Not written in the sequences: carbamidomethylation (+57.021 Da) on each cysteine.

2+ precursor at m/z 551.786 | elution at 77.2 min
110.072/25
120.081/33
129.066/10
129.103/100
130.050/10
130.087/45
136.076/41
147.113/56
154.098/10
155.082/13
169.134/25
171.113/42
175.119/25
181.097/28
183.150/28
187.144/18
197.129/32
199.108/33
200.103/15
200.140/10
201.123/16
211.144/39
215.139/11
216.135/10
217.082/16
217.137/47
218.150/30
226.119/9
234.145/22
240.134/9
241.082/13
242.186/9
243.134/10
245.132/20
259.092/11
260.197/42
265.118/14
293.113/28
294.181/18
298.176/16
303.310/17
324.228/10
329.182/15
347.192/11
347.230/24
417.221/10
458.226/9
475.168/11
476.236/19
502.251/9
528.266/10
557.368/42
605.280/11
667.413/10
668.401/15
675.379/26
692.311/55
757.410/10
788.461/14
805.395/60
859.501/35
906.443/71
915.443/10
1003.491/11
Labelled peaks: 147.113 y1, 218.150 y2, 347.192 y3, 476.236 y4, 605.280 y5, 692.311 y6, 805.395 y7, 906.443 y8, 1003.491 y9, 502.251 y9^2, 197.129 b2, 298.176 b3, 129.103 y1-18, 130.087 y1-17, 200.140 y2-18, 201.123 y2-17, 329.182 y3-18, 458.226 y4-18, 169.134 a2, 475.168 SEEE internal, 528.266 PTLSE internal
Plausible peptides:
1) VPTLSEEEAK - 0.99
Modified residues: none; Theoretical neutral mass: 1101.5554 Da; Cleavages seen: 9 of 9; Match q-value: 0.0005; Protein: Peroxiredoxin-6 (Prdx6, O08709); Position in protein: 190-199; Termini: one end was not made by the enzyme

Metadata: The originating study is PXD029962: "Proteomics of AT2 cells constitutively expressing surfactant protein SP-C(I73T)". Sample origin: Mus musculus. AT2 cells isolated, proteins extracted by MPLEx, reduced, alkylated, trypsin digested, C18 desalted; nanoLC (70 cm C18) on Q Exactive HF-X, data-dependent HCD, label-free. enzyme=trypsin. Fragmentation was done with HCD.